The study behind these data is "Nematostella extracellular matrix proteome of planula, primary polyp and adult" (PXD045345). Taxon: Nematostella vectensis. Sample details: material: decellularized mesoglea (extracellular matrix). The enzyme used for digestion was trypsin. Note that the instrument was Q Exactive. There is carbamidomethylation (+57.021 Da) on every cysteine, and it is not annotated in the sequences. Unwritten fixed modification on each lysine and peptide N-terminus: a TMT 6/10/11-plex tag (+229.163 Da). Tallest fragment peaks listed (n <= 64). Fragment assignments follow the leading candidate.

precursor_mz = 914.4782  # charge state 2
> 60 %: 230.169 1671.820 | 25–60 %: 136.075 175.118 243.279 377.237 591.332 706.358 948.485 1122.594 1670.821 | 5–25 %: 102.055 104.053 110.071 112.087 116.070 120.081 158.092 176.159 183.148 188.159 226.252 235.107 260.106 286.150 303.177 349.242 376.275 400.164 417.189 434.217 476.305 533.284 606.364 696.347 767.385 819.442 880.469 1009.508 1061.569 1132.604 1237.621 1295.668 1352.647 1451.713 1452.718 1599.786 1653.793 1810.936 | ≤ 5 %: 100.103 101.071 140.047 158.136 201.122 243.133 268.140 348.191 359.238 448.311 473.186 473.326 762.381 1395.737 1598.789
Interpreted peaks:
m/z 101.071: imm(Q)
m/z 102.055: imm(E)
m/z 104.053: imm(M)
m/z 112.087: imm(R-17)
m/z 120.081: imm(F)
m/z 136.075: imm(Y)
m/z 158.092: y1-17
m/z 175.118: y1
m/z 230.169: tag ion
m/z 235.107: int. AY
m/z 243.133: int. IE
m/z 260.106: int. MQ
m/z 286.150: y2-17
m/z 303.177: y2
m/z 348.191: int. LAY
m/z 349.242: a1
m/z 377.237: b1
m/z 417.189: y3-17
m/z 434.217: y3
m/z 448.311: a2
m/z 473.186: int. DDIE
m/z 476.305: b2
m/z 533.284: y4
m/z 591.332: b3
m/z 696.347: y5
m/z 706.358: b4
m/z 767.385: y6
m/z 819.442: b5
m/z 880.469: y7
m/z 948.485: b6
m/z 1009.508: y8
m/z 1061.569: b7
m/z 1122.594: y9
m/z 1132.604: b8
m/z 1237.621: y10
m/z 1295.668: b9
m/z 1352.647: y11
m/z 1451.713: y12
Best candidate: FVDDIELAYVMQR, probability 0.99
Mods: only the fixed ones | Molecular formula: C80[13C]4H131N18[15N]O24S | Calculated monoisotopic mass: 1826.9440 Da | Precursor error: -1.2 ppm | Matched intensity: 68% | Bonds covered: 12 of 12 | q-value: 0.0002 | Observed mass: 1826.942 Da | Stretches of unproven order: none